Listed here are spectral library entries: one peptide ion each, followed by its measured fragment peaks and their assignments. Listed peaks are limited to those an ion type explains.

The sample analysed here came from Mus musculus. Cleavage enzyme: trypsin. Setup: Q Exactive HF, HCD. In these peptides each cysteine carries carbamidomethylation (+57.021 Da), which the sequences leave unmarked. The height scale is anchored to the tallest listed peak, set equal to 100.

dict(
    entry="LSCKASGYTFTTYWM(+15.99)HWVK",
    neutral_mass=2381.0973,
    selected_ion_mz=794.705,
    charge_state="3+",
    m_z=[173.129,201.124,246.182,432.259,716.347,838.430,867.399,902.422,950.435,968.450,1065.486,1166.542,1203.594,1267.581],
    y=[44,85,51,47,70,71,63,72,64,100,86,88,45,67],
    label=["a2","b2","y2","y3","y5","y6-CH4SO","b8","y6","b9-H2O","b9","y7","y8","y9-CH4SO","y9"]
)
Est. probability: 0.98